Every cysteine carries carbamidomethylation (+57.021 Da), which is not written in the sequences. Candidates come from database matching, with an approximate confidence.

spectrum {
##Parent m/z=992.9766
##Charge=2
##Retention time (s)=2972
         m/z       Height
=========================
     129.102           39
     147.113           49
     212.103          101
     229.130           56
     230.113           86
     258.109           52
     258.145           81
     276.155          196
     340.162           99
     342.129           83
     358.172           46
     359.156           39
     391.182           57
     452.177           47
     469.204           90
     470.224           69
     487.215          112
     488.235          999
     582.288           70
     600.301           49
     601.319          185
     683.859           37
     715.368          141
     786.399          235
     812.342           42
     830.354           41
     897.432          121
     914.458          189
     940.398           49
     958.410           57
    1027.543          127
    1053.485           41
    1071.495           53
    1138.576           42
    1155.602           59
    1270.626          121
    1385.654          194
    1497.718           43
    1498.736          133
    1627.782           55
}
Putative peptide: AGTQELDDQIQANLPDEK - very strong
Mods: none
Calculated mass: 1983.9385 Da
Matched intensity: 97%
Cleavages seen: 15 of 17
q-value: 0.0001
Source protein: Calpain-1 catalytic subunit (Capn1, O35350)
Protein's organism: Mus musculus
What each peak is:
- y4, 488.235
- y7, 786.399
- y2, 276.155
- y12, 1385.654
- y8, 914.458
- y5, 601.319
- y6, 715.368
- y13, 1498.736
- y9, 1027.543
- y8-NH3, 897.432
- y11, 1270.626
- b5, 487.215
- b3-H2O, 212.103
- b4-H2O, 340.162
- b5-H2O, 469.204
- b3, 230.113
- int PDE, 342.129
- y2-H2O, 258.145
- b6-H2O, 582.288
- y4-H2O, 470.224
- y10, 1155.602
- b9, 958.410
- y3, 391.182
- y14, 1627.782
- b10, 1071.495
- int QE, 258.109
- b6, 600.301
- y1, 147.113
- b9-H2O, 940.398
- b4, 358.172
- b14, 1497.718
- y10-NH3, 1138.576
- b8-H2O, 812.342
- b8, 830.354
- b10-H2O, 1053.485
- int TQE, 359.156
- y1-H2O, 129.102

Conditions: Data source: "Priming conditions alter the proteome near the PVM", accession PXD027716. Taxon: Mus musculus. Conditions of this sample: strain: T. gondii ME49 expressing GFP and luciferase; material: bone marrow-derived dendritic cells; treatment: Toxoplasma gondii infection; time: 2 h post-infection. Proteolysis was carried out with trypsin. The instrument was Q Exactive HF, and the fragmentation method was HCD.